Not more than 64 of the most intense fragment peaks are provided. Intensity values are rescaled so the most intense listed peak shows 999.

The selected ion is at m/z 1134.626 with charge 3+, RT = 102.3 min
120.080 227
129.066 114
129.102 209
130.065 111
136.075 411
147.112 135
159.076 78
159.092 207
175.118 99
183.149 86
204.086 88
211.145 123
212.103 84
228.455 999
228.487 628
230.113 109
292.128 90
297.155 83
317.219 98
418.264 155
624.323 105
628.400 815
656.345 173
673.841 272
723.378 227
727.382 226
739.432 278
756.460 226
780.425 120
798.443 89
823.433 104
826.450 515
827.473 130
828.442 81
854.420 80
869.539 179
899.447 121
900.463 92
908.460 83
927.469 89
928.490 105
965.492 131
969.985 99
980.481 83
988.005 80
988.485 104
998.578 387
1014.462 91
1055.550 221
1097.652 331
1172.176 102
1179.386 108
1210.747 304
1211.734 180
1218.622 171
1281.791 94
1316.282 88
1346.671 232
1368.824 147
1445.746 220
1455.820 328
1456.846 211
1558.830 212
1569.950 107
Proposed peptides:
1. SRNAQVAVTQYQVLSSTLSSALVELQPITGIK 99%
Modified residues: none
Molecular formula: C149H253N41O49
Theoretical neutral mass: 3400.8566 Da
Intensity explained: 61%
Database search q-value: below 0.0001
Taxon: Homo sapiens
Observed mass: 3400.856 Da
Residues whose order the peaks leave open: S1-V6, T9-Q10, S16-L18, P27-I28, G30-I31
Assigned peaks: 129.102 = y1-H2O | 136.075 = Y immonium | 147.112 = y1 | 159.076 = int. SA | 183.149 = int. PI-CO | 211.145 = int. PI | 212.103 = int. TQ-H2O | 230.113 = int. TQ | 292.128 = int. QY | 317.219 = y3 | 418.264 = y4 | 628.400 = y6 | 656.345 = b6 | 673.841 = b12^2 | 723.378 = b13^2 | 727.382 = b7 | 739.432 = y7-NH3 | 756.460 = y7 | 823.433 = b15^2 | 826.450 = b8 | 869.539 = y8 | 908.460 = b17-H2O^2 | 965.492 = b18-NH3^2 | 998.578 = y9 | 1055.550 = b10 | 1097.652 = y10 | 1210.747 = y11 | 1218.622 = b11 | 1281.791 = y12 | 1346.671 = b12 | 1368.824 = y13 | 1445.746 = b13 | 1455.820 = y14 | 1558.830 = b14

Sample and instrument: Sample: Homo sapiens. Experimental condition: strain: HEK-293T; material: nuclear extract; extract: mNeonGreen-Trap immunoprecipitation. Proteins were digested with trypsin. The instrument in this experiment was Orbitrap Exploris 480; ions were fragmented by HCD.